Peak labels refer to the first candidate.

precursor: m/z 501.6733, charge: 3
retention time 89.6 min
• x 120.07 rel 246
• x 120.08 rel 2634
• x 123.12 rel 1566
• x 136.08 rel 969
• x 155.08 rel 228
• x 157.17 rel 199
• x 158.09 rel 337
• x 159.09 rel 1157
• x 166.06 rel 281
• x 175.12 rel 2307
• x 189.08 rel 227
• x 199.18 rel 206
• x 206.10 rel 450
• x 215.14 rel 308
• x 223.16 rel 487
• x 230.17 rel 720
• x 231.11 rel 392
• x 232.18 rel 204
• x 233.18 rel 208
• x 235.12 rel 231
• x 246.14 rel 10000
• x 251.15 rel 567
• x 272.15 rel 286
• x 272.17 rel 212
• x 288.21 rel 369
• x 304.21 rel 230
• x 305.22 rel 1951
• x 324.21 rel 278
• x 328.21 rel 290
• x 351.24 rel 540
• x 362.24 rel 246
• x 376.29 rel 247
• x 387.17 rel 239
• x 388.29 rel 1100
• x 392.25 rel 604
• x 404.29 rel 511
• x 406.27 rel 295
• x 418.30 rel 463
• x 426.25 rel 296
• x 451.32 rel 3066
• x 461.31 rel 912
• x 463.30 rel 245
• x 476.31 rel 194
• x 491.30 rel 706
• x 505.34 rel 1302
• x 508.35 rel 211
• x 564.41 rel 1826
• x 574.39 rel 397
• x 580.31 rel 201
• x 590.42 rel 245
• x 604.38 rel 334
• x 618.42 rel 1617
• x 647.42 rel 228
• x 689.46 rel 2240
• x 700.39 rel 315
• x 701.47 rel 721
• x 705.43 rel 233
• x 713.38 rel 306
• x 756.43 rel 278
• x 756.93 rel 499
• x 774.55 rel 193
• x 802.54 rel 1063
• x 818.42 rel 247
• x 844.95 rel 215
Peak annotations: 305.22 -> cleaved tag; 351.24 -> y3^2; 392.25 -> b1; 451.32 -> y1; 505.34 -> b2; 564.41 -> y2; 590.42 -> a3; 618.42 -> b3; 689.46 -> b4; 701.47 -> y3; 774.55 -> a5; 802.54 -> b5
Call: [TMTpro]-SLIALHLK[TMTpro], probability 99%
Chemical formula: C58[13C]14H125N13[15N]4O16 | Theoretical neutral mass: 1501.9841 Da | Precursor error: +9.3 ppm | From protein: Leucine-rich repeat and immunoglobulin-like domain-containing nogo receptor-interacting protein 2 (Lingo2, Q3URE9) | Location: 202-209 | Taxon: Mus musculus

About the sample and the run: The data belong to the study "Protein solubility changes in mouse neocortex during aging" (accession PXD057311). Source organism: Mus musculus. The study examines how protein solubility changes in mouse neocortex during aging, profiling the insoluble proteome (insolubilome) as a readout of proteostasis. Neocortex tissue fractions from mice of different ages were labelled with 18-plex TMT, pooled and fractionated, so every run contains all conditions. Recorded for this sample: run type: fraction series; material: neocortex; fraction: basic pH fraction 42. Digestion: trypsin. Mass spectrometer: Orbitrap Exploris 480. Fragmentation method: HCD.